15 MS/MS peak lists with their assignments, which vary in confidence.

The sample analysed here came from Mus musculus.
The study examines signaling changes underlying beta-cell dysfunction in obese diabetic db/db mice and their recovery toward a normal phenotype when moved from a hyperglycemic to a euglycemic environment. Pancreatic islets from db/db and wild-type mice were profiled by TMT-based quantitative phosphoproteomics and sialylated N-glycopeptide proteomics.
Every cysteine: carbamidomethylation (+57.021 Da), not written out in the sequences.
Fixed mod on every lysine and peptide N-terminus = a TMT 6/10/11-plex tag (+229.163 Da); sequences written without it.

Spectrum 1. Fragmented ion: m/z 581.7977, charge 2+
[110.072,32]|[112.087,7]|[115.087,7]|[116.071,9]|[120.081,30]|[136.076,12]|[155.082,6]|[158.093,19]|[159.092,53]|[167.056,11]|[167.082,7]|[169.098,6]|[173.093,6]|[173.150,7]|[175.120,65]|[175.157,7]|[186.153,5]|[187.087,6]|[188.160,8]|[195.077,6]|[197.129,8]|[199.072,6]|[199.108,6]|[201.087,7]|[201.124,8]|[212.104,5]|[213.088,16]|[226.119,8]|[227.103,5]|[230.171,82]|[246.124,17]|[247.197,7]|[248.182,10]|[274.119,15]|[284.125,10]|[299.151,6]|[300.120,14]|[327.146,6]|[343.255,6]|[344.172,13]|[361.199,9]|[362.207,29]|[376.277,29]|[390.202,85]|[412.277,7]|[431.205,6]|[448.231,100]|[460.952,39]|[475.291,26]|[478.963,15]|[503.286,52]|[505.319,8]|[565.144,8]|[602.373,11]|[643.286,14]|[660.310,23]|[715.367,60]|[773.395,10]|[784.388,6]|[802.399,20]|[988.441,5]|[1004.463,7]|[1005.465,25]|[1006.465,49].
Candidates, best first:
  CIPDSWR [0.99]
Theoretical neutral mass: 1161.5804 Da
Bond coverage: 5 of 6
Protein match: Low-density lipoprotein receptor (Ldlr, P35951)
Measured neutral mass: 1161.581 Da
What each peak is:
m/z 112.087: Imm-R-NH3
m/z 158.093: y(1)-NH3
m/z 159.092: Imm-W
m/z 175.120: y(1)
m/z 213.088: int. PD
m/z 230.171: cleaved tag
m/z 246.124: int. SW-CO
m/z 274.119: int. SW
m/z 300.120: int. PDS
m/z 344.172: y(2)-NH3
m/z 361.199: y(2)
m/z 362.207: a(1)
m/z 390.202: b(1)
m/z 431.205: y(3)-NH3
m/z 448.231: y(3)
m/z 475.291: a(2)
m/z 503.286: b(2)
m/z 643.286: y(5)-NH3
m/z 660.310: y(5)
m/z 715.367: b(4)
m/z 773.395: y(6)
m/z 784.388: b(5)-H2O
m/z 802.399: b(5)

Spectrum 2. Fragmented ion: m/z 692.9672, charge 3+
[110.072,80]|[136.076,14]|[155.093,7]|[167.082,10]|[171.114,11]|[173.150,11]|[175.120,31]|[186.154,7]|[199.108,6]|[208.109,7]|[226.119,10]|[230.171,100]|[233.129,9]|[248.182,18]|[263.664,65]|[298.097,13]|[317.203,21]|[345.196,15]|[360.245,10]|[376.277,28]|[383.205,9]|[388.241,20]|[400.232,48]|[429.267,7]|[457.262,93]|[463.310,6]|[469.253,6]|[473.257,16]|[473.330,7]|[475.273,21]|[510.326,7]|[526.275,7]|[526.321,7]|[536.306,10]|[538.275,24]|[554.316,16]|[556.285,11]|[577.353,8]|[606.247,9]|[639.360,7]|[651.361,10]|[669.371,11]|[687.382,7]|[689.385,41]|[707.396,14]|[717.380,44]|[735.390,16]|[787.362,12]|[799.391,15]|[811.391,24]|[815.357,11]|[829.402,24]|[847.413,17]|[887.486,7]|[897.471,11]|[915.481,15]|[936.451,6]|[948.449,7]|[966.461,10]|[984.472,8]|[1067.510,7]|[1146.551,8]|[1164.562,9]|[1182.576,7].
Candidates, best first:
  SAS(+79.97)PYPTHCLSS(+79.97)PQR [0.85]
Theoretical neutral mass: 2075.8740 Da
Bond coverage: 5 of 14
Protein match: Zinc finger CCCH domain-containing protein 13 (Zc3h13, E9Q784)
Measured neutral mass: 2075.880 Da
What each peak is:
m/z 110.072: Imm-H
m/z 136.076: Imm-Y
m/z 171.114: int. PT-CO
m/z 175.120: y(1)
m/z 199.108: int. PT
m/z 226.119: int. PQ
m/z 230.171: cleaved tag
m/z 298.097: int. HC
m/z 317.203: b(1)
m/z 360.245: a(2)
m/z 383.205: y(3)-NH3
m/z 388.241: b(2)
m/z 400.232: y(3)
m/z 457.262: b(3)-H3PO4
m/z 469.253: y(4)-H3PO4
m/z 554.316: b(4)-H3PO4
m/z 556.285: y(5)-H3PO4
m/z 669.371: y(6)-H3PO4
m/z 717.380: b(5)-H3PO4
m/z 787.362: a(5)
m/z 815.357: b(5)
m/z 829.402: y(7)-H3PO4
m/z 915.481: b(7)-H3PO4
m/z 966.461: y(8)-H3PO4
m/z 1067.510: y(9)-H3PO4
m/z 1164.562: y(10)-H3PO4

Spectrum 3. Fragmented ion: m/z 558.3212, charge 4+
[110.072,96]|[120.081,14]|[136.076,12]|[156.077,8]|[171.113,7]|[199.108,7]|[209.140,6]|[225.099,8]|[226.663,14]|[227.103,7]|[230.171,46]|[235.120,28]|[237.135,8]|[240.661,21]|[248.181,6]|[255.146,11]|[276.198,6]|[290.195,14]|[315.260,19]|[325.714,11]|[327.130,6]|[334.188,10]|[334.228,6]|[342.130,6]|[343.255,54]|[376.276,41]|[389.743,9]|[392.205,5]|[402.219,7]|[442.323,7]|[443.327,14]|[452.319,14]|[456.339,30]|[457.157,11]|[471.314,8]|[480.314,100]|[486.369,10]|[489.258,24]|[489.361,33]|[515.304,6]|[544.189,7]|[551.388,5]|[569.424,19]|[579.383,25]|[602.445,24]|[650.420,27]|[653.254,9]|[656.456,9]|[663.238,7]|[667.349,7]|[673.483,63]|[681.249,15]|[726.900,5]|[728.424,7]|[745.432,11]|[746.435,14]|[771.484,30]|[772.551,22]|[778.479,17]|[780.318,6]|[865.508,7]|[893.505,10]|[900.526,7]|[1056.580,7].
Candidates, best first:
  LHVAQPEN(+0.98)DSHVALLK [0.99]
Theoretical neutral mass: 2229.2523 Da
Bond coverage: 10 of 15
Protein match: GPI inositol-deacylase (Pgap1, Q3UUQ7)
Measured neutral mass: 2229.256 Da
What each peak is:
m/z 110.072: Imm-H
m/z 171.113: int. VA
m/z 199.108: int. PE-CO
m/z 209.140: int. HV-CO
m/z 225.099: int. SH
m/z 227.103: int. PE
m/z 230.171: cleaved tag
m/z 237.135: int. HV
m/z 240.661: b(2)++
m/z 290.195: b(3)++
m/z 315.260: a(1)
m/z 325.714: b(4)++
m/z 342.130: int. PEN(+0.98)
m/z 343.255: b(1)
m/z 376.276: y(1)
m/z 389.743: b(5)++
m/z 452.319: a(2)
m/z 457.157: int. PEN(+0.98)D
m/z 480.314: b(2)
m/z 489.361: y(2)
m/z 544.189: int. PEN(+0.98)DS
m/z 551.388: a(3)
m/z 579.383: b(3)
m/z 602.445: y(3)
m/z 650.420: b(4)
m/z 656.456: y(4)-NH3
m/z 673.483: y(4)
m/z 681.249: int. PEN(+0.98)DSH
m/z 726.900: y(11)++
m/z 772.551: y(5)
m/z 778.479: b(5)

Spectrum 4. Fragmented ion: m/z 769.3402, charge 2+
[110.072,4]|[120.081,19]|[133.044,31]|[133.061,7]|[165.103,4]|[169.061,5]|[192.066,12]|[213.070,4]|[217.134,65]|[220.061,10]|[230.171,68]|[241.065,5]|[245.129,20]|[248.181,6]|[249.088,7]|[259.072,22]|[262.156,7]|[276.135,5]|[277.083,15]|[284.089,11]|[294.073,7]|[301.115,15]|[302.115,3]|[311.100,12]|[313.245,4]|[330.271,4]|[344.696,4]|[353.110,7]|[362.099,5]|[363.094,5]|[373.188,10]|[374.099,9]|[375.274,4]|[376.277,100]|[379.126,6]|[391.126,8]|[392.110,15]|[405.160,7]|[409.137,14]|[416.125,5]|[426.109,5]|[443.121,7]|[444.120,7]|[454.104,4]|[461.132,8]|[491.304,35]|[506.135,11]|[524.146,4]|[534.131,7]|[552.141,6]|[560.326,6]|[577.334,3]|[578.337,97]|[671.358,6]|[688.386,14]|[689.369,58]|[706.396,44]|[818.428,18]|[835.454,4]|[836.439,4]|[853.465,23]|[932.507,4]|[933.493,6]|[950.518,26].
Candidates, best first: no reliable match
Measured neutral mass: 1536.666 Da

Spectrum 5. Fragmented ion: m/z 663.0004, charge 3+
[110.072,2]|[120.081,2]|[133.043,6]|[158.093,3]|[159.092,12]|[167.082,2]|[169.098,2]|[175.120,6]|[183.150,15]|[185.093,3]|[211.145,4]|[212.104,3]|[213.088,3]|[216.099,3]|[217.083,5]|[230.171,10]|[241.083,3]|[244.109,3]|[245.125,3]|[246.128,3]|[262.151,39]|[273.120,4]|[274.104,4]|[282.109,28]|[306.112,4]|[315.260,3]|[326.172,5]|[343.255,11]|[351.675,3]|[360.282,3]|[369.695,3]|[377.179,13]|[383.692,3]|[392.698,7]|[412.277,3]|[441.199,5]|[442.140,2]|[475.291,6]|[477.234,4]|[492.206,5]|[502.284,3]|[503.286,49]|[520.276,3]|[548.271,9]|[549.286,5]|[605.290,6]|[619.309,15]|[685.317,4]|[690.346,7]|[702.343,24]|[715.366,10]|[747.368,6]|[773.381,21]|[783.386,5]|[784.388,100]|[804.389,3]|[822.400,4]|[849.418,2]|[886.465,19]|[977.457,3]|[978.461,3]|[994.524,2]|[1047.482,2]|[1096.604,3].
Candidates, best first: not identified
Measured neutral mass: 1985.979 Da

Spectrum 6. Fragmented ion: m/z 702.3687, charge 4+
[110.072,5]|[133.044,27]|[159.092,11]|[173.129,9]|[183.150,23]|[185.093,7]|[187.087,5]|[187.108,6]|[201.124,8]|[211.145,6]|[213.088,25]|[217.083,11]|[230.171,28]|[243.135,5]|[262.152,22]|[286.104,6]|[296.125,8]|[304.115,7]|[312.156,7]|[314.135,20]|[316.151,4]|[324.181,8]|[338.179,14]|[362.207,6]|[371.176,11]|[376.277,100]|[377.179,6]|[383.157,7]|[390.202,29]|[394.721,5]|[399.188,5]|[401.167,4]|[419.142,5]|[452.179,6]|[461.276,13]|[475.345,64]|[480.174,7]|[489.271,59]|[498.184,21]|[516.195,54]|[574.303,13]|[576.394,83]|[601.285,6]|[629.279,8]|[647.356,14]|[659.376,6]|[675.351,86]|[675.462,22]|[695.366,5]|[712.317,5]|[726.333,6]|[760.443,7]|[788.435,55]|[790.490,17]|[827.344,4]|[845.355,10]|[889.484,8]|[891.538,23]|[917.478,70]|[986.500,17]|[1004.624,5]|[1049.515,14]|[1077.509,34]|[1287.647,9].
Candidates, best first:
  CVWLECPLPDTSNITN(+0.98)VTVK with an M+1 precursor [0.90]
Theoretical neutral mass: 2804.4494 Da
Bond coverage: 14 of 19
Protein match: Integrin alpha-3 (Itga3, Q62470)
Measured neutral mass: 2805.446 Da (M+1 peak)
What each peak is:
m/z 133.044: Imm-C(cam)
m/z 159.092: Imm-W
m/z 173.129: int. VT-CO
m/z 183.150: int. PL-CO
m/z 185.093: int. PD-CO
m/z 201.124: int. VT
m/z 211.145: int. PL
m/z 213.088: int. PD
m/z 217.083: int. DT
m/z 230.171: cleaved tag
m/z 243.135: int. LE
m/z 286.104: int. DTS-H2O
m/z 296.125: int. PDT-H2O
m/z 304.115: int. DTS
m/z 314.135: int. PDT
m/z 316.151: int. TN(+0.98)V
m/z 362.207: a(1)
m/z 371.176: int. CPL
m/z 376.277: y(1)
m/z 390.202: b(1)
m/z 401.167: int. PDTS
m/z 461.276: a(2)
m/z 475.345: y(2)
m/z 489.271: b(2)
m/z 576.394: y(3)
m/z 647.356: a(3)
m/z 675.351: b(3)
m/z 675.462: y(4)
m/z 760.443: a(4)
m/z 788.435: b(4)
m/z 790.490: y(5)
m/z 889.484: a(5)
m/z 891.538: y(6)
m/z 917.478: b(5)
m/z 1004.624: y(7)
m/z 1049.515: a(6)
m/z 1077.509: b(6)
m/z 1287.647: b(8)

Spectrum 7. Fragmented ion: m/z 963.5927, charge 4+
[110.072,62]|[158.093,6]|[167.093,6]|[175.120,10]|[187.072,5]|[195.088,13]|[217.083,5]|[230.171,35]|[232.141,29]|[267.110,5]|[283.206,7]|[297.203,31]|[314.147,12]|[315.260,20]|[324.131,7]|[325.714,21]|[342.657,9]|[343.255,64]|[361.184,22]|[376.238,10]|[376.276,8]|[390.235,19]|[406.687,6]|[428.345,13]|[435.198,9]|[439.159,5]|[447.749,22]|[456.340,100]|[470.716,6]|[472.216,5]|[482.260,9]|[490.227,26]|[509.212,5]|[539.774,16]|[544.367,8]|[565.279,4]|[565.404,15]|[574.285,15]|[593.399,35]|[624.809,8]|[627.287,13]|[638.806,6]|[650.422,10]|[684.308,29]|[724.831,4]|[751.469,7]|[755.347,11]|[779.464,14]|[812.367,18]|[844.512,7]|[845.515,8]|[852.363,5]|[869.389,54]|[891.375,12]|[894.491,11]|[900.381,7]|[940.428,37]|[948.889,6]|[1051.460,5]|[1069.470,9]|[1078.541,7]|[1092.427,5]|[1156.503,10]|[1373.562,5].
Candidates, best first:
  LIHGEDS(+79.97)DS(+79.97)EGDDDGRGS(+79.97)S(+79.97)GCSEAGGAGHEEGR [0.85]
Theoretical neutral mass: 3850.3329 Da
Bond coverage: 19 of 32
Protein match: (E3-independent) E2 ubiquitin-conjugating enzyme UBE2O (Ube2o, Q6ZPJ3)
Measured neutral mass: 3850.342 Da
What each peak is:
m/z 110.072: Imm-H
m/z 158.093: y(1)-NH3
m/z 167.093: int. HG-CO
m/z 175.120: y(1)
m/z 187.072: int. GE
m/z 195.088: int. HG
m/z 217.083: int. SE
m/z 230.171: cleaved tag
m/z 232.141: y(2)
m/z 267.110: int. HE
m/z 297.203: b(3)++
m/z 314.147: y(5)++
m/z 315.260: a(1)
m/z 324.131: int. HGE
m/z 325.714: b(4)++
m/z 342.657: y(6)++
m/z 343.255: b(1)
m/z 361.184: y(3)
m/z 390.235: b(5)++
m/z 406.687: y(8)++
m/z 428.345: a(2)
m/z 435.198: y(9)++
m/z 439.159: int. HGED
m/z 447.749: b(6)++
m/z 456.340: b(2)
m/z 470.716: y(10)++
m/z 472.216: y(4)-H2O
m/z 482.260: b(7)-H3PO4++
m/z 490.227: y(4)
m/z 539.774: b(8)-H3PO4++
m/z 565.404: a(3)
m/z 593.399: b(3)
m/z 627.287: y(5)
m/z 650.422: b(4)
m/z 684.308: y(6)
m/z 751.469: a(5)
m/z 755.347: y(7)
m/z 779.464: b(5)
m/z 812.367: y(8)
m/z 852.363: y(9)-NH3
m/z 869.389: y(9)
m/z 894.491: b(6)
m/z 940.428: y(10)
m/z 1051.460: y(11)-H2O
m/z 1069.470: y(11)
m/z 1078.541: b(8)-H3PO4
m/z 1156.503: y(12)
m/z 1373.562: y(14)

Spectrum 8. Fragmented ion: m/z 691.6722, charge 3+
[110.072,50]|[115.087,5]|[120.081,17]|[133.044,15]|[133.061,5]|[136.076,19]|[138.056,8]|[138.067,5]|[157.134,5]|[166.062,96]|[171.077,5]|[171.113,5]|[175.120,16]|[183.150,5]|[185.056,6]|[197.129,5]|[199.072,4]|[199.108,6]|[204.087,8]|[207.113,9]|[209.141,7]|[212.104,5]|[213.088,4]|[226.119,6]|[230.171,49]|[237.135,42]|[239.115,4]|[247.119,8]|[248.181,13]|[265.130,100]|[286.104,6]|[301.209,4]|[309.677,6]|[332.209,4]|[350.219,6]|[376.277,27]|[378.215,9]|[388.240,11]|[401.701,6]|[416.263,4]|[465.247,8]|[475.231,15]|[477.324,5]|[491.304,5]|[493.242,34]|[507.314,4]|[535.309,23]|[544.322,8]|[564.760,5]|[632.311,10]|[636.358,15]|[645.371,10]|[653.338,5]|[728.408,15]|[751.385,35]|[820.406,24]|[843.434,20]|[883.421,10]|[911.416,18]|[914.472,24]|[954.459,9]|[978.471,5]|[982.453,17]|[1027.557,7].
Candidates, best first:
  GTFTDCALAN(+0.98)M(+15.99)TQQIR [0.98]
Theoretical neutral mass: 2071.9870 Da
Bond coverage: 11 of 15
Protein match: Collagen alpha-2(VI) chain (Col6a2, Q02788)
Measured neutral mass: 2071.995 Da
What each peak is:
m/z 120.081: Imm-F
m/z 133.044: Imm-C(cam)
m/z 175.120: y(1)
m/z 230.171: cleaved tag
m/z 388.240: b(2)
m/z 416.263: y(3)
m/z 507.314: a(3)
m/z 535.309: b(3)
m/z 544.322: y(4)
m/z 636.358: b(4)
m/z 645.371: y(5)
m/z 728.408: y(6)-CH4SO
m/z 751.385: b(5)
m/z 843.434: y(7)-CH4SO
m/z 883.421: a(6)
m/z 911.416: b(6)
m/z 914.472: y(8)-CH4SO
m/z 954.459: a(7)
m/z 978.471: y(8)
m/z 982.453: b(7)
m/z 1027.557: y(9)-CH4SO

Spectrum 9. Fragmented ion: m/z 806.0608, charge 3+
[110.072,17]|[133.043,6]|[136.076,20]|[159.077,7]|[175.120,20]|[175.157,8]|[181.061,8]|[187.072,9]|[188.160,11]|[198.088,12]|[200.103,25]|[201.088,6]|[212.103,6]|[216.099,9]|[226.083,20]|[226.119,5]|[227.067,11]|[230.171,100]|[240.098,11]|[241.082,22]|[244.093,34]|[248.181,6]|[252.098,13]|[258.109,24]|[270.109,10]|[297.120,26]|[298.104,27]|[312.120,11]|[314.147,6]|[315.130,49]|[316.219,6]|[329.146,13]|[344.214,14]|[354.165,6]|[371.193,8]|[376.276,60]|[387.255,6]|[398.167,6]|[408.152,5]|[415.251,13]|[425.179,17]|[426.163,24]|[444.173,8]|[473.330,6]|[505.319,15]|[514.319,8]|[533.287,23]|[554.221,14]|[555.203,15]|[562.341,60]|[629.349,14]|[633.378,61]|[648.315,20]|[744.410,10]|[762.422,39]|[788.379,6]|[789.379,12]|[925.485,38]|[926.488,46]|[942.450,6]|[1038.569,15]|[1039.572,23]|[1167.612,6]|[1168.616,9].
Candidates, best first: no reliable match
Measured neutral mass: 2415.161 Da

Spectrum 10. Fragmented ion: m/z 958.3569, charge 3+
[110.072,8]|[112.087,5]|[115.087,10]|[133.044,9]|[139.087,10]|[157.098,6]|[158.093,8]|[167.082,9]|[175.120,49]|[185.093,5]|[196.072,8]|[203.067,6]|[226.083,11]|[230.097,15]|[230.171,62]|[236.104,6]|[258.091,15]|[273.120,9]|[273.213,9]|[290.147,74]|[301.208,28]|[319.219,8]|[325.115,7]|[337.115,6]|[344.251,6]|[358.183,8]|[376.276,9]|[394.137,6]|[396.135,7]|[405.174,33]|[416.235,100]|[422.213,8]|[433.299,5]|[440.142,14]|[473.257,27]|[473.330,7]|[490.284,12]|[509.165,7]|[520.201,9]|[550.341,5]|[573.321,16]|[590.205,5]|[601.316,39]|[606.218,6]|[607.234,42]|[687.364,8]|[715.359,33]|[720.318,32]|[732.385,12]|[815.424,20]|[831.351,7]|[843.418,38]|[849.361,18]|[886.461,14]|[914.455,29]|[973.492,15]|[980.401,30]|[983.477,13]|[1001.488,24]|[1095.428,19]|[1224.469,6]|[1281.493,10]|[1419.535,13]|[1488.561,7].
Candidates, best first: unassigned
Measured neutral mass: 2872.049 Da

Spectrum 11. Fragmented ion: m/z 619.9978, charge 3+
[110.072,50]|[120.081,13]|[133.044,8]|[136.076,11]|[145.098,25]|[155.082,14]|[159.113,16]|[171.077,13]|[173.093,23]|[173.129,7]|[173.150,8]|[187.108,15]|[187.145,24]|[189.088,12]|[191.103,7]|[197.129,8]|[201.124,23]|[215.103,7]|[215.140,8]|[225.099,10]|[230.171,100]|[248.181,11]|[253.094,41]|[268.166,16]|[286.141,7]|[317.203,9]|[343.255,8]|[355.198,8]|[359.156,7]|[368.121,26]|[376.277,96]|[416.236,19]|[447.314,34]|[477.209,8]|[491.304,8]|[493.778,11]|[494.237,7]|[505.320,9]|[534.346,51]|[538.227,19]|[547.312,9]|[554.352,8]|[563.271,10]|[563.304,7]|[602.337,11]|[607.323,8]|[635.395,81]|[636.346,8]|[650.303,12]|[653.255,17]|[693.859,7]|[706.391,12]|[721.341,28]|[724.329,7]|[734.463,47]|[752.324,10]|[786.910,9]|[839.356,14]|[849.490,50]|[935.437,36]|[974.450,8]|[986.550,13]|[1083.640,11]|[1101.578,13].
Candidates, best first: unassigned
Measured neutral mass: 1856.972 Da

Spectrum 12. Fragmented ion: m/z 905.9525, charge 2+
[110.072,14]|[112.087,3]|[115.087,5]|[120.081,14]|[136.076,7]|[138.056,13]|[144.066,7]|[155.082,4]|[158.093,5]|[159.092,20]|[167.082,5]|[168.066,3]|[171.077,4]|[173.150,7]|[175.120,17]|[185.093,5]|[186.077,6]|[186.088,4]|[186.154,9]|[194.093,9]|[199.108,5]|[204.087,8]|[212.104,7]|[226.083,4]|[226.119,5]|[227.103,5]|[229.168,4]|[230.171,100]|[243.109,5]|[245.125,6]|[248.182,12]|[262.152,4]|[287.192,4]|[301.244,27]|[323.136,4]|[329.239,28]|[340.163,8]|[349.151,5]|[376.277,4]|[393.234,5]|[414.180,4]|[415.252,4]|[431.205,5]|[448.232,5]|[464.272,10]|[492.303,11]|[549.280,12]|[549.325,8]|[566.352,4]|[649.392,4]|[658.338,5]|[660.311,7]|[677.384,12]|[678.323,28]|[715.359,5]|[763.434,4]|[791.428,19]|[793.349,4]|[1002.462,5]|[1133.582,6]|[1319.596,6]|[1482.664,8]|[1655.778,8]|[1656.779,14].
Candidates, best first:
  VYGQNINN(+0.98)ETWSR [0.99]
Theoretical neutral mass: 1809.8849 Da
Bond coverage: 11 of 12
Protein match: Metal transporter CNNM2 (Cnnm2, Q3TWN3)
Measured neutral mass: 1809.890 Da
What each peak is:
m/z 112.087: Imm-R-NH3
m/z 136.076: Imm-Y
m/z 158.093: y(1)-NH3
m/z 159.092: Imm-W
m/z 175.120: y(1)
m/z 186.088: int. GQ
m/z 230.171: cleaved tag
m/z 243.109: int. QN
m/z 245.125: y(2)-NH3
m/z 262.152: y(2)
m/z 301.244: a(1)
m/z 329.239: b(1)
m/z 349.151: int. YGQ
m/z 431.205: y(3)-NH3
m/z 448.232: y(3)
m/z 492.303: b(2)
m/z 549.280: y(4)
m/z 549.325: b(3)
m/z 649.392: a(4)
m/z 660.311: y(11)++
m/z 677.384: b(4)
m/z 678.323: y(5)
m/z 763.434: a(5)
m/z 791.428: b(5)
m/z 793.349: y(6)
m/z 1002.462: y(8)-H2O
m/z 1133.582: b(8)
m/z 1319.596: y(11)
m/z 1482.664: y(12)

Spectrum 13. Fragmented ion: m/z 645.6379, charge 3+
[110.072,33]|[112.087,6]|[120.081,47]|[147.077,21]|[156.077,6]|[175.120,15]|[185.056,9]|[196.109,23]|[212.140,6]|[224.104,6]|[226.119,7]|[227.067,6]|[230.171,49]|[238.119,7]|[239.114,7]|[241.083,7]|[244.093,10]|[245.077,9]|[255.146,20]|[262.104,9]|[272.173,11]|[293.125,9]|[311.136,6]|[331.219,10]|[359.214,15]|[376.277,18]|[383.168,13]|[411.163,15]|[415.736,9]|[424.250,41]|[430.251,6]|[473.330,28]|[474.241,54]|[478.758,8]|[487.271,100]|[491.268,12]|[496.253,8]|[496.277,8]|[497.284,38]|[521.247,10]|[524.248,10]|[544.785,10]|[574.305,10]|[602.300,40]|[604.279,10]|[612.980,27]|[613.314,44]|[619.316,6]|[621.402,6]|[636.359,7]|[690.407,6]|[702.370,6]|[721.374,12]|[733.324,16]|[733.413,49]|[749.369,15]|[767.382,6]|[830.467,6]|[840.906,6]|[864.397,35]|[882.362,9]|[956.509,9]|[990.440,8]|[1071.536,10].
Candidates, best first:
  EDQFN(+0.98)GS(+79.97)PPRPQPR [0.99]
Theoretical neutral mass: 1933.8886 Da
Bond coverage: 9 of 13
Protein match: Protein virilizer homolog (Virma, A2AIV2)
Measured neutral mass: 1933.892 Da
What each peak is:
m/z 112.087: Imm-R-NH3
m/z 120.081: Imm-F
m/z 175.120: y(1)
m/z 226.119: int. PQ
m/z 230.171: cleaved tag
m/z 244.093: int. DQ
m/z 255.146: y(2)-NH3
m/z 272.173: y(2)
m/z 331.219: a(1)
m/z 359.214: b(1)
m/z 415.736: y(7)-NH3++
m/z 424.250: y(7)++
m/z 474.241: b(2)
m/z 487.271: y(9)-H3PO4++
m/z 497.284: y(4)
m/z 544.785: y(10)-H3PO4++
m/z 574.305: a(3)
m/z 602.300: b(3)
m/z 612.980: precursor-H3PO4+++
m/z 613.314: precursor-H3PO4+++ isotope
m/z 636.359: y(5)-NH3
m/z 721.374: a(4)
m/z 733.413: y(6)-NH3
m/z 749.369: b(4)
m/z 830.467: y(7)-NH3
m/z 864.397: b(5)
m/z 990.440: b(7)-H3PO4

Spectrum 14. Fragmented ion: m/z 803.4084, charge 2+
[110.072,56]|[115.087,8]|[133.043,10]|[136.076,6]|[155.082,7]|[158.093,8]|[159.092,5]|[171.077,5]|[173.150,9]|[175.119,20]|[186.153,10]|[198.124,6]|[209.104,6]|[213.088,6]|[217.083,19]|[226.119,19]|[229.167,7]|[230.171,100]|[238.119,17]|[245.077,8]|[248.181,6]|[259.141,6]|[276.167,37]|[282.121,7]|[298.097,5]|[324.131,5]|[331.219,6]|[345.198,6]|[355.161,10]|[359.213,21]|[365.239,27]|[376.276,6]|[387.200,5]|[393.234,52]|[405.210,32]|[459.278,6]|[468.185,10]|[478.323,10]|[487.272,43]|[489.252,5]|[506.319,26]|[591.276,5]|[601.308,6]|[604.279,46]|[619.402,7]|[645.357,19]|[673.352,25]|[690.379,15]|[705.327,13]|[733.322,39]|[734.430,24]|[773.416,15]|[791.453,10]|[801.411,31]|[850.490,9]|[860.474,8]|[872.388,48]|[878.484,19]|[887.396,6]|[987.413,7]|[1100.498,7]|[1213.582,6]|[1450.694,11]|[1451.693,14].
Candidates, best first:
  YIIN(+0.98)GSHAN(+0.98)ETR [0.99]
Theoretical neutral mass: 1604.7997 Da
Bond coverage: 10 of 11
Protein match: Embigin (Emb, P21995)
Measured neutral mass: 1604.802 Da
What each peak is:
m/z 110.072: Imm-H
m/z 136.076: Imm-Y
m/z 158.093: y(1)-NH3
m/z 175.119: y(1)
m/z 209.104: int. HA
m/z 217.083: int. N(+0.98)E-CO
m/z 230.171: cleaved tag
m/z 245.077: int. N(+0.98)E
m/z 259.141: y(2)-NH3
m/z 276.167: y(2)
m/z 282.121: int. GSH
m/z 324.131: int. HAN(+0.98)
m/z 365.239: a(1)
m/z 387.200: y(3)-H2O
m/z 393.234: b(1)
m/z 405.210: y(3)
m/z 478.323: a(2)
m/z 506.319: b(2)
m/z 591.276: y(5)
m/z 601.308: b(9)++
m/z 619.402: b(3)
m/z 734.430: b(4)
m/z 791.453: b(5)
m/z 850.490: a(6)
m/z 860.474: b(6)-H2O
m/z 872.388: y(8)
m/z 878.484: b(6)
m/z 987.413: y(9)
m/z 1100.498: y(10)
m/z 1213.582: y(11)

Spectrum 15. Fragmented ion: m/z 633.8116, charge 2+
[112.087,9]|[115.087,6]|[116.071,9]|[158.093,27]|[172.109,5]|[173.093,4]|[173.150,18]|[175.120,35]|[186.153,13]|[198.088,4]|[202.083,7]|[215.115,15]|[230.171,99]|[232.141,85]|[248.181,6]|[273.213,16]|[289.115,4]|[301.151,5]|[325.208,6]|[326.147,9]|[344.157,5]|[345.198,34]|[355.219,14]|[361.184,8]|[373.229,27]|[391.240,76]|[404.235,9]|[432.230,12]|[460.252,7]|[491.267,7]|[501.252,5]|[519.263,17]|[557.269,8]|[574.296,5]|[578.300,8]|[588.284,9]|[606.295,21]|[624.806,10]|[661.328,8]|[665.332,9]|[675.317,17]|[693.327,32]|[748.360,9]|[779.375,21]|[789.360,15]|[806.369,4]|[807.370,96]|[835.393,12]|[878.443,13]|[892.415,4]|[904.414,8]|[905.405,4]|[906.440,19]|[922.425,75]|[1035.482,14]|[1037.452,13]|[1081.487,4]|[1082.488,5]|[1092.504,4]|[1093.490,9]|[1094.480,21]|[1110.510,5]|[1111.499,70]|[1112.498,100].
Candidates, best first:
  N(+0.98)SSSSNVEGR [0.99]
Theoretical neutral mass: 1265.6051 Da
Bond coverage: 9 of 9
Protein match: Neuroendocrine convertase 1 (Pcsk1, P63239)
Measured neutral mass: 1265.609 Da
What each peak is:
m/z 112.087: Imm-R-NH3
m/z 158.093: y(1)-NH3
m/z 175.120: y(1)
m/z 202.083: int. SN
m/z 215.115: y(2)-NH3
m/z 230.171: cleaved tag
m/z 232.141: y(2)
m/z 289.115: int. SSN
m/z 301.151: int. SNV
m/z 344.157: y(3)-NH3
m/z 345.198: b(1)
m/z 361.184: y(3)
m/z 404.235: a(2)
m/z 432.230: b(2)
m/z 460.252: y(4)
m/z 491.267: a(3)
m/z 501.252: b(3)-H2O
m/z 519.263: b(3)
m/z 557.269: y(5)-NH3
m/z 574.296: y(5)
m/z 578.300: a(4)
m/z 588.284: b(4)-H2O
m/z 606.295: b(4)
m/z 624.806: precursor-H2O++
m/z 661.328: y(6)
m/z 665.332: a(5)
m/z 675.317: b(5)-H2O
m/z 693.327: b(5)
m/z 748.360: y(7)
m/z 779.375: a(6)
m/z 789.360: b(6)-H2O
m/z 807.370: b(6)
m/z 835.393: y(8)
m/z 878.443: a(7)
m/z 904.414: y(9)-H2O
m/z 905.405: y(9)-NH3
m/z 906.440: b(7)
m/z 922.425: y(9)
m/z 1035.482: b(8)
m/z 1092.504: b(9)